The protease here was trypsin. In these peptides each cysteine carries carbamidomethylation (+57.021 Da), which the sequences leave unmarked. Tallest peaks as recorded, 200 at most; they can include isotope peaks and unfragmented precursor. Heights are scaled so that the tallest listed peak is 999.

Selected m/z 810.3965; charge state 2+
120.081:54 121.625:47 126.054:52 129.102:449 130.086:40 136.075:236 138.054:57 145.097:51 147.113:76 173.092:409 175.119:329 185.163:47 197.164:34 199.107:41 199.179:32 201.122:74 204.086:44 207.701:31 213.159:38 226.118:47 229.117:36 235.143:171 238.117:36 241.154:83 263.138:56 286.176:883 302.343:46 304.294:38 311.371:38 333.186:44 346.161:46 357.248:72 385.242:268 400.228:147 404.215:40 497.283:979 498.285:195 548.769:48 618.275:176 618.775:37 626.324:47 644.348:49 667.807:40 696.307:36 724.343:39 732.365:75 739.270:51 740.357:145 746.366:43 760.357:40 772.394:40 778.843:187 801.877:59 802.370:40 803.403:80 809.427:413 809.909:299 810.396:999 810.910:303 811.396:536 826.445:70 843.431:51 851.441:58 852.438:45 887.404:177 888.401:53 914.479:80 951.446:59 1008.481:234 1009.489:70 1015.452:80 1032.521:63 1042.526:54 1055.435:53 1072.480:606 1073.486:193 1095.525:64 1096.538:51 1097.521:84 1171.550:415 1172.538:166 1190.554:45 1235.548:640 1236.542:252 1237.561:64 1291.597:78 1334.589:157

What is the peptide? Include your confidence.
TALVYGQM(ox)NEPPGAR
Estimated confidence: 99%
Not ruled out: n/a

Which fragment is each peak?
175.119 y1
400.228 y4
497.283 y5
626.324 y6
740.357 y7
887.404 y8
1015.452 y9
1072.480 y10
1235.548 y11
618.275 y11^2
1334.589 y12
667.807 y12^2
724.343 y13^2
173.092 b2
286.176 b3
385.242 b4
1008.481 y10-64
1055.435 y10-17
1171.550 y11-64
145.097 a2
357.248 a4
801.877 precursor-17^2
810.396 precursor^2
185.163 int LV-28
213.159 int LV
226.118 int PGA
235.143 int VY-28
263.138 int VY
136.075 imm(Y)
498.285 y5 13C
618.775 y11^2 13C
888.401 y8 13C
1009.489 y10-64 13C
1073.486 y10 13C
1236.542 y11 13C

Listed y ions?
y1, y4, y5, y6, y7, y8, y9, y10, y11, y12 and y13.

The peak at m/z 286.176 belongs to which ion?
The ion at m/z 286.176 is b3, corresponding to the first 3 residues (TAL), charge 1+.

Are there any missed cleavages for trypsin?
None present.